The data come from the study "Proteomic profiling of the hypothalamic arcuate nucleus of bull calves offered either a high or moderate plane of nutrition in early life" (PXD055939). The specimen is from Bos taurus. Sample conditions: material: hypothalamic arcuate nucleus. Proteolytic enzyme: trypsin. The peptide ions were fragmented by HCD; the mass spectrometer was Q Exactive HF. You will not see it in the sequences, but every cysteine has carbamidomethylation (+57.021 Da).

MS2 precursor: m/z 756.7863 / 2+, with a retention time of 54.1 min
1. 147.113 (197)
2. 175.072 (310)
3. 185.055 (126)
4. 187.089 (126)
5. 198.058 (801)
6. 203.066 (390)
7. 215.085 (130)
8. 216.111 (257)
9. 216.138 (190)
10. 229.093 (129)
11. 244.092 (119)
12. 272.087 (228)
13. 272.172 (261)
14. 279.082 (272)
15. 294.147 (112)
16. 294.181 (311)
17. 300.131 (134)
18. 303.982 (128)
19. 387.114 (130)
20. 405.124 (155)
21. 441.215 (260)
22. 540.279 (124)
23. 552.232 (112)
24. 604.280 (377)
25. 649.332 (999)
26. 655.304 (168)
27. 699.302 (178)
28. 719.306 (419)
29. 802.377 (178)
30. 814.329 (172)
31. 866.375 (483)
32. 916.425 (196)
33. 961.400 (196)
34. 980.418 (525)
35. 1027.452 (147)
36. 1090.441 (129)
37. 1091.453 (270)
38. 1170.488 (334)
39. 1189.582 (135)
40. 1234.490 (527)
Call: MM(+15.99)GSEFDFEEM(+15.99)K
Assignment confidence: 0.55
Next best: M(+15.99)MGSEFDFEEM(+15.99)K (0.40)
Localization is not certain.
Source protein: Rab GDP dissociation inhibitor beta (GDI2, P50397)
Measured neutral mass: 1511.558 Da
Explained peaks, assuming the first:
| m/z | ion |
|---|---|
| 147.113 | y1 |
| 215.085 | b2-CH4SO |
| 279.082 | b2 |
| 294.147 | y2 |
| 405.124 | b4-H2O |
| 552.232 | y4 |
| 699.302 | y5 |
| 814.329 | y6 |
| 961.400 | y7 |
| 1090.441 | y8 |
| 1170.488 | y10-CH4SO |
| 1234.490 | y10 |